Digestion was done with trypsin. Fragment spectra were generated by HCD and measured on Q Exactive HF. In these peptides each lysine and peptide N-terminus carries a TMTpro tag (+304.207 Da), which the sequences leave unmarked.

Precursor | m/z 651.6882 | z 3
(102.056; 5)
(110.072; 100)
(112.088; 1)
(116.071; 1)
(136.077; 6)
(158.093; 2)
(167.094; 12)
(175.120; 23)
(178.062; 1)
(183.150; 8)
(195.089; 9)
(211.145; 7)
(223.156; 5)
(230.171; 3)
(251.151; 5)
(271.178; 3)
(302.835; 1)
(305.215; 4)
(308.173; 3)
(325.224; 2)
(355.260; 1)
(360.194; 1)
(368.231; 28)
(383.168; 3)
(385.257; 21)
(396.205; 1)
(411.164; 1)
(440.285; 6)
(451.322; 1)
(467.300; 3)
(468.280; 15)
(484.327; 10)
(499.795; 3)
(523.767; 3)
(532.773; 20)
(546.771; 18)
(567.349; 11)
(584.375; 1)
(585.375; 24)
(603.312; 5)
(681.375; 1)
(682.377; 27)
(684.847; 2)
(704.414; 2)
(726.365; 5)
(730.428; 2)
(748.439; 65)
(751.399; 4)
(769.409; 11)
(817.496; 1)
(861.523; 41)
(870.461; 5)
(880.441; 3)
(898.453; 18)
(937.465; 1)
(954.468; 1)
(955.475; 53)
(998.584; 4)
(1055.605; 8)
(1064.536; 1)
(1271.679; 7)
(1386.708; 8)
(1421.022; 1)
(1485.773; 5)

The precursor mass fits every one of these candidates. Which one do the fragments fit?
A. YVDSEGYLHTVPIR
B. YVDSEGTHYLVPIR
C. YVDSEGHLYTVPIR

Option: C; peptide: YVDSEGHLYTVPIR. Compare the matched b and y ions: 17 for A, 15 for B and 21 for C.

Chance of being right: 99%
Peaks accounted for:
| m/z | ion |
|---|---|
| 110.072 | imm(H) |
| 748.439 | y6 |
| 955.475 | b6 |
| 861.523 | y7 |
| 368.231 | y3-NH3 |
| 682.377 | b3 |
| 585.375 | y5 |
| 175.120 | y1 |
| 385.257 | y3 |
| 546.771 | b7²⁺ |
| 898.453 | b5 |
| 468.280 | b1 |
| 167.094 | GH-CO internal |
| 769.409 | b4 |
| 567.349 | b2 |
| 484.327 | y4 |
| 195.089 | GH internal |
| 1055.605 | y9 |
| 183.150 | PI-CO internal |
| 1386.708 | y12 |
| 1271.679 | y11 |
| 211.145 | PI internal |
| 440.285 | a1 |
| 136.077 | imm(Y) |
| 726.365 | b10-H2O²⁺ |
| 1485.773 | y13 |
| 603.312 | b8²⁺ |
| 223.156 | HL-CO internal |
| 102.056 | imm(E) |
| 870.461 | a5 |
| 251.151 | HL internal |
| 751.399 | b4-H2O |
| 998.584 | y8 |
| 305.215 | cleaved tag |
| 499.795 | y8²⁺ |
| 308.173 | GHL internal |
| 271.178 | y2-NH3 |
| 880.441 | b5-H2O |
| 467.300 | y4-NH3 |
| 730.428 | y6-H2O |
| 158.093 | y1-NH3 |
| 684.847 | b9²⁺ |
| 112.088 | imm(R-NH3) |
| 937.465 | b6-H2O |
| 411.164 | SEGH internal |